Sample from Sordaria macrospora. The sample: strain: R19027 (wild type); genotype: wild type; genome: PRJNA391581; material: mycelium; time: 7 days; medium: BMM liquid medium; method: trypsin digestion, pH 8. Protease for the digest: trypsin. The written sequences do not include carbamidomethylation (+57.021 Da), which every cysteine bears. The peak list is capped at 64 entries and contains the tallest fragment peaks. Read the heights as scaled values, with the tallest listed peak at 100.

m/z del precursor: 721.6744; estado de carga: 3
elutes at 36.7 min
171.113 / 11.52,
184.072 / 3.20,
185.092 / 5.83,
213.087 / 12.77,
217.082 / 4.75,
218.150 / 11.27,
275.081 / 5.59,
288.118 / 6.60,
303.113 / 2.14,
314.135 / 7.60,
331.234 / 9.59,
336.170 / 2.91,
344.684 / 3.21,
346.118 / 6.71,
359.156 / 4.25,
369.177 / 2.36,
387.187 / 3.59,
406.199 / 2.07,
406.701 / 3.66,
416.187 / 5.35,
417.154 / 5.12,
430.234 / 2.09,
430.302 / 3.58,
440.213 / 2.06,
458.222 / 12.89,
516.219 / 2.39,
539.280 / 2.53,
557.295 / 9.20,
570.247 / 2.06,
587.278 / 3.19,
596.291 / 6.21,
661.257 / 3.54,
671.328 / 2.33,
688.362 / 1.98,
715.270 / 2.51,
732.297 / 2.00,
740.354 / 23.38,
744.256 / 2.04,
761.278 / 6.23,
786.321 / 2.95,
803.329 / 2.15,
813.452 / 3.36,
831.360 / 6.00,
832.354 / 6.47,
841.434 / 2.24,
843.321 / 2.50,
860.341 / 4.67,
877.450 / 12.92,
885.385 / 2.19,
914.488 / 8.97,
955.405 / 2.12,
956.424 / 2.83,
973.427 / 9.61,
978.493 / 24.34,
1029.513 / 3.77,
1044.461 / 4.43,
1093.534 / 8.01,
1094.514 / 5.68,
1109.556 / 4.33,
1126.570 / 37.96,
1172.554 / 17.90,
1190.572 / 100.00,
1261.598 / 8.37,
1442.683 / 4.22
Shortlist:
  VASEAVNCAAPDTGNM[Oxidation]EVLAK, probability 99%
Modified residues: oxidation on M16; Matched intensity: 77%; Bond coverage: 14 of 20; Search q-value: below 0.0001
Annotation: b2 at 171.11, int(PD-CO) at 185.09, int(PD) at 213.09, int(SE) at 217.08, y2 at 218.15, int(NC) at 275.08, int(ASE) at 288.12, int(CAA) at 303.11, int(PDT) at 314.14, y3 at 331.23, y6-H2O 2+ at 344.68, int(NCA) at 346.12, int(ASEA) at 359.16, b4-H2O at 369.18, b4 at 387.19, int(NCAA) at 417.15, y4 at 430.30, b5-H2O at 440.21, b5 at 458.22, b6-H2O at 539.28, b6 at 557.30, y11-NH3 2+ at 587.28, b7 at 671.33, y6-H2O at 688.36, y8-CH4SO at 813.45, b8 at 831.36, y8 at 877.45, b9-NH3 at 885.39, y9-CH4SO at 914.49, b10-NH3 at 956.42, b10 at 973.43, y9 at 978.49, y10 at 1093.53, y11-CH4SO at 1126.57, y11-H2O at 1172.55, y11 at 1190.57, y12 at 1261.60